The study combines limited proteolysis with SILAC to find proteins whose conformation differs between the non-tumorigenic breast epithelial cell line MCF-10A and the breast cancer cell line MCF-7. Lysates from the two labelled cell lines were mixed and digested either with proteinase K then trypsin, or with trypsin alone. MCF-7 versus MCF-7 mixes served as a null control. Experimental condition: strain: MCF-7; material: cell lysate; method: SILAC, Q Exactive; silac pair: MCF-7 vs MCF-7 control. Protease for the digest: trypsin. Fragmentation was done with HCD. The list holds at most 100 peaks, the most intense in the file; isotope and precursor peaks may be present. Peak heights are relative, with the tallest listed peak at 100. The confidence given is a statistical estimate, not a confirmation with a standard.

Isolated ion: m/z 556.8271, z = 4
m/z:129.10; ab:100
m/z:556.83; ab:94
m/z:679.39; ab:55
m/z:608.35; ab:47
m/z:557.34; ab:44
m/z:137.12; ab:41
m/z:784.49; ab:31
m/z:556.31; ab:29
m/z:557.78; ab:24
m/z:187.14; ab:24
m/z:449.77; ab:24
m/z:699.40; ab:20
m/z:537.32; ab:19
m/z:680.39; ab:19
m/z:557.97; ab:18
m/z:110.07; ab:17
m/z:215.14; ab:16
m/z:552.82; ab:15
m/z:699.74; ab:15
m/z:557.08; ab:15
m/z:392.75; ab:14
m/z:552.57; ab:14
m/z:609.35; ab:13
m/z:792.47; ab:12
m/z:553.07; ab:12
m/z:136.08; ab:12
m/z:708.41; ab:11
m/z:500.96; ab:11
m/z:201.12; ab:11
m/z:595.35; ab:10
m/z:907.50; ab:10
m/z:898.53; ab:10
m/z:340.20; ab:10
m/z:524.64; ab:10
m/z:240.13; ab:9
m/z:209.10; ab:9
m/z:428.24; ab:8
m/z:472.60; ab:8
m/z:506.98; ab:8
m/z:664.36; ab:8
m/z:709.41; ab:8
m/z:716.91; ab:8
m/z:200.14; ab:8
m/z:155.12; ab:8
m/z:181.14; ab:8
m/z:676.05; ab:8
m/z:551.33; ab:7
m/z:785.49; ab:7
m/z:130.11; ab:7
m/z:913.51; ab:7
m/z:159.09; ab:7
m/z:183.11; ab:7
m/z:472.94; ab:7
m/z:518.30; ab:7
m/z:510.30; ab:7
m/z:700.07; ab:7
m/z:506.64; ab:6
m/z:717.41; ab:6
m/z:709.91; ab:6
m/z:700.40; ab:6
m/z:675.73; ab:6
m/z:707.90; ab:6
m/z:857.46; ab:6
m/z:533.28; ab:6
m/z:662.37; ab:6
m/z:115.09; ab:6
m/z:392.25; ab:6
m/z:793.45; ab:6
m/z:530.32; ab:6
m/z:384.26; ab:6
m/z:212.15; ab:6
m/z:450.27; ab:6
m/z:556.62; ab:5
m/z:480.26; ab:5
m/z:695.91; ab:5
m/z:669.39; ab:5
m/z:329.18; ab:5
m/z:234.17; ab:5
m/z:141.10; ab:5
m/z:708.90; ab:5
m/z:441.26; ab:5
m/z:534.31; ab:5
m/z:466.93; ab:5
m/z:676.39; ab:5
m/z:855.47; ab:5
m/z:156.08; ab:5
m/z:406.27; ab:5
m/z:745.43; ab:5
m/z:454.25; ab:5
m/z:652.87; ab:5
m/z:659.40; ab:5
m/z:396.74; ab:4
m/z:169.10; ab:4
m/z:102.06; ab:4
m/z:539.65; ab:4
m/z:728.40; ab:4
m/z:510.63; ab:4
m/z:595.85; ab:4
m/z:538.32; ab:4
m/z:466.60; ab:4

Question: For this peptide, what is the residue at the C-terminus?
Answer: Lysine, K.

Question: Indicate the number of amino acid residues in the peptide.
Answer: Residues: 19.

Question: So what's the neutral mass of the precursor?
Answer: By the relation M = (m/z − 1.00728) × 4, M is 2223.279 Da.

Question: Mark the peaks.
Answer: 537.32 y4, 608.35 y5, 679.39 y6, 340.20 y6²⁺, 792.47 y7, 396.74 y7²⁺, 907.50 y8, 454.25 y8²⁺, 518.30 y9²⁺, 664.36 y11²⁺, 728.40 y12²⁺, 913.51 y15²⁺, 675.73 y17³⁺, 699.40 y18³⁺, 200.14 b2, 595.35 b10²⁺, 659.40 b11²⁺, 716.91 b12²⁺, 539.65 b14³⁺, 129.10 y1-H2O, 201.12 y2-NH3, 662.37 y6-NH3, 183.11 b2-NH3, 707.90 b12-H2O²⁺, 708.41 b12-NH3²⁺, 552.57 precursor-NH3⁴⁺, 384.26 internal AAKL, 102.06 Imm-E, 136.08 Imm-Y, 130.11 y1-H2O isotope, 538.32 y4 isotope, 552.82 precursor-NH3⁴⁺ isotope, 553.07 precursor-NH3⁴⁺ 2nd isotope, 595.85 b10²⁺ isotope, 609.35 y5 isotope, 680.39 y6 isotope, 699.74 y18³⁺ isotope, 700.07 y18³⁺ 2nd isotope, 700.40 y18³⁺ 3rd isotope, 717.41 b12²⁺ isotope

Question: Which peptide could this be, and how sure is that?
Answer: KAAKLKEKYEKDIAAYRAK
Reliability: near certain, 99%
Also possible: none close

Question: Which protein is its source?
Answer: High mobility group protein B1 (HMGB1, P09429), residues 147 to 165; the same sequence is also encoded elsewhere (other genes: 1).